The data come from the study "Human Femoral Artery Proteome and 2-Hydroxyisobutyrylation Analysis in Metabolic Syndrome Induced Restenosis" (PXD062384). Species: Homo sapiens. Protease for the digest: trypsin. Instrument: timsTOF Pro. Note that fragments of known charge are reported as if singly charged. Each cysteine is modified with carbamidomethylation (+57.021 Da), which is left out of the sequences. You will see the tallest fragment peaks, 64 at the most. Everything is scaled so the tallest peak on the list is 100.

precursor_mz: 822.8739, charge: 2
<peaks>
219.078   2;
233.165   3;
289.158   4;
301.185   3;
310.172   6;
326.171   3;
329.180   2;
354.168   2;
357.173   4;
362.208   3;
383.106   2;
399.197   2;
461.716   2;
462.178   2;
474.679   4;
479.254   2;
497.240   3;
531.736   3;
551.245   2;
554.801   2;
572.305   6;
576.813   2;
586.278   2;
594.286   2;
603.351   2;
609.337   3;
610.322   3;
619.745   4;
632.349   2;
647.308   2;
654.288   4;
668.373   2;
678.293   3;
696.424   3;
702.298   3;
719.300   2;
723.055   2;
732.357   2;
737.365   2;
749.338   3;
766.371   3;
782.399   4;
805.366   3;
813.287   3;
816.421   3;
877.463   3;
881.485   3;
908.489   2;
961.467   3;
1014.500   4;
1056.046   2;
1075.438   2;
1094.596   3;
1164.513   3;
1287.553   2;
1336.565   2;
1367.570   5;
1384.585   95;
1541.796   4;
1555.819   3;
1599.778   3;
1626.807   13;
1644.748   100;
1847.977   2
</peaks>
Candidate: FIPCSPFSDYVYK with a sodium ion in place of a proton (+21.982 Da); the site is not settled
Confidence: 0.35
Precursor neutral mass: 1643.733 Da
Fragment matches: a2 = 233.165, y2 = 310.172, y4 = 572.305, y12++ = 749.338, y10 = 1287.553, y11-NH3 = 1367.570, y11 = 1384.585, precursor = 1644.748